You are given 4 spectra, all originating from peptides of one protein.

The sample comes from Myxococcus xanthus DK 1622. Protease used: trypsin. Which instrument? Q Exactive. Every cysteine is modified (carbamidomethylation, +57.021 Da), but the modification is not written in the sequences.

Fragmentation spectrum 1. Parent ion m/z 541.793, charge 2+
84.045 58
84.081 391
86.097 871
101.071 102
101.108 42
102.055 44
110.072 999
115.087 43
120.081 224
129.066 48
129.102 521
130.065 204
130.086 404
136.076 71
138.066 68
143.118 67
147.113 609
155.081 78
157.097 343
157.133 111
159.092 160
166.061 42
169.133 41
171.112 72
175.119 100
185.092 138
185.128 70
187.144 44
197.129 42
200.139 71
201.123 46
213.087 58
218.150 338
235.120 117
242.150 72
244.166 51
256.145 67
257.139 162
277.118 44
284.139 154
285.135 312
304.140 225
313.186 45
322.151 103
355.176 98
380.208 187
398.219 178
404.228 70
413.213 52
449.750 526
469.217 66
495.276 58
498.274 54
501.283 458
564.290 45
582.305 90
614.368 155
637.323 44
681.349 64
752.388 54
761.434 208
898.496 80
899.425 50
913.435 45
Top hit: SPHFLPWAK 99%
Ion assignments:
mz,ion
147.11,y_1
218.15,y_2
404.23,y_3
501.28,y_4
614.37,y_5
761.43,y_6
898.50,y_7
449.75,y_7^2+
498.27,y_8^2+
185.09,b_2
322.15,b_3
469.22,b_4
582.31,b_5
129.10,y_1-H2O
130.09,y_1-NH3
200.14,y_2-H2O
201.12,y_2-NH3
304.14,b_3-H2O
564.29,b_5-H2O
157.10,a_2
235.12,internal-PH
256.15,internal-PW-CO
257.14,internal-HF-CO
284.14,internal-PW
285.14,internal-HF
355.18,internal-PWA
398.22,internal-HFL
84.08,immonium K-NH3
86.10,immonium L/I
101.11,immonium K
110.07,immonium H
120.08,immonium F
159.09,immonium W

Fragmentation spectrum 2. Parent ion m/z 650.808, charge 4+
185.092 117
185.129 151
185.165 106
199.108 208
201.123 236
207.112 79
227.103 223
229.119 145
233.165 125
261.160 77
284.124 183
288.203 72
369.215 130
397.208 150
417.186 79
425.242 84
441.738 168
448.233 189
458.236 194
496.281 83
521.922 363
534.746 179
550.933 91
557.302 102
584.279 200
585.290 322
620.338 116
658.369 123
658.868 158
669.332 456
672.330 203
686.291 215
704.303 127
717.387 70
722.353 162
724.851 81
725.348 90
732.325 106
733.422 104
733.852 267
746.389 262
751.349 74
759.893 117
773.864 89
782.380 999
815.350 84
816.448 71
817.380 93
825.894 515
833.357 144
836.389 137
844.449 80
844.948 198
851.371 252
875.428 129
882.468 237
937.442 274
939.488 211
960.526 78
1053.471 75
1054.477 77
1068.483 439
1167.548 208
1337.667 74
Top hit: LAGGCSASFVSPEGLVMTNHHCIR 99%
Ion assignments:
mz,ion
288.20,y_2
448.23,y_3
585.29,y_4
722.35,y_5
836.39,y_6
937.44,y_7
1068.48,y_8
534.75,y_8^2+
1167.55,y_9
584.28,y_9^2+
1337.67,y_11
669.33,y_11^2+
733.85,y_12^2+
782.38,y_13^2+
521.92,y_13^3+
825.89,y_14^2+
550.93,y_14^3+
875.43,y_15^2+
185.13,b_2
704.30,b_8
851.37,b_9
724.85,y_12-H2O^2+
773.86,y_13-NH3^2+
817.38,y_14-NH3^2+
686.29,b_8-H2O
833.36,b_9-H2O
185.09,internal-SP
199.11,internal-PE-CO
227.10,internal-PE
284.12,internal-PEG
397.21,internal-PEGL
725.35,y_12-H2O^2+ M+1

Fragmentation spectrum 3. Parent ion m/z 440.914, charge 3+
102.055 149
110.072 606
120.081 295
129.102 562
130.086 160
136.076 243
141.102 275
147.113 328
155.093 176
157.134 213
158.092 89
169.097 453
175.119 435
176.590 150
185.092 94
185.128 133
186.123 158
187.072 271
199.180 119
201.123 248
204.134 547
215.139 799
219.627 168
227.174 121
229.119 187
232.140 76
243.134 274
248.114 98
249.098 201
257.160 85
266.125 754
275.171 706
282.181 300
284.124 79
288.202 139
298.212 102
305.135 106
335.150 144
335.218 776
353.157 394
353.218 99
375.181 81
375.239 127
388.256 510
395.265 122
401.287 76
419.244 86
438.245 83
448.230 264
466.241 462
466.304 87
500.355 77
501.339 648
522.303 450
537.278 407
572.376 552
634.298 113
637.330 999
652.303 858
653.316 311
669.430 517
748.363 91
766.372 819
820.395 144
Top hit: HQSLADPALLAGK 99%
Ion assignments:
mz,ion
147.11,y_1
204.13,y_2
275.17,y_3
388.26,y_4
501.34,y_5
572.38,y_6
669.43,y_7
335.22,y_7^2+
266.13,b_2
353.16,b_3
466.24,b_4
537.28,b_5
652.30,b_6
375.18,b_7^2+
820.40,b_8
129.10,y_1-H2O
130.09,y_1-NH3
186.12,y_2-H2O
257.16,y_3-H2O
419.24,y_9-H2O^2+
248.11,b_2-H2O
249.10,b_2-NH3
335.15,b_3-H2O
448.23,b_4-H2O
634.30,b_6-H2O
438.25,a_4
141.10,internal-PA-CO
157.13,internal-LA-CO
169.10,internal-PA
185.13,internal-LA
187.07,internal-AD
199.18,internal-LL-CO
201.12,internal-SL
227.17,internal-LL
282.18,internal-PAL
284.12,internal-ADP
298.21,internal-ALL
395.27,internal-PALL
466.30,internal-PALLA
110.07,immonium H

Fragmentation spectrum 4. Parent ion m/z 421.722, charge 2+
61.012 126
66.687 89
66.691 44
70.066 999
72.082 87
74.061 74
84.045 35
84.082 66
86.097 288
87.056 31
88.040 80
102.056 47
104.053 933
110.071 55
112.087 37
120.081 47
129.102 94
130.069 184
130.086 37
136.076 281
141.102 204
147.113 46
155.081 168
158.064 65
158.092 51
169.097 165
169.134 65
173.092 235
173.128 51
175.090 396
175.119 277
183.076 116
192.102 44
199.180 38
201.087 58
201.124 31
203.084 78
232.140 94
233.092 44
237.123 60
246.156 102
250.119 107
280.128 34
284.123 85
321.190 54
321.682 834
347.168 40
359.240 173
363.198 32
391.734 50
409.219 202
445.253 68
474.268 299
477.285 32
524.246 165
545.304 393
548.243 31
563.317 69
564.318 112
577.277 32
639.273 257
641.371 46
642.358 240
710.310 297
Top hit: EAPADLAR 99%
Ion assignments:
mz,ion
175.12,y_1
246.16,y_2
359.24,y_3
474.27,y_4
545.30,y_5
642.36,y_6
321.68,y_6^2+
201.09,b_2
158.09,y_1-NH3
183.08,b_2-H2O
280.13,b_3-H2O
102.06,a_1
173.09,a_2
141.10,internal-AP-CO
169.10,internal-AP
284.12,internal-PAD
70.07,immonium P
84.05,immonium E-H2O
86.10,immonium L/I
88.04,immonium D
112.09,immonium R-NH3
Probably co-isolated: MADDSFR, charge 2, m/z 421.18; its peaks: b_2 203.08, y_3 409.22, y_4 524.25, y_5 639.27, y_6 710.31

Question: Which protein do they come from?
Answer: Dipeptidyl-peptidase (MXAN_0870, Q1DDZ2).

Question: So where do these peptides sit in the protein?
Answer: LAGGCSASFVSPEGLVMTNHHCIR (56-79), SPHFLPWAK (226-234), HQSLADPALLAGK (315-327), EAPADLAR (459-466).

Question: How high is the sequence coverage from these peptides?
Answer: They cover 8% of the protein, 54 of its 692 residues.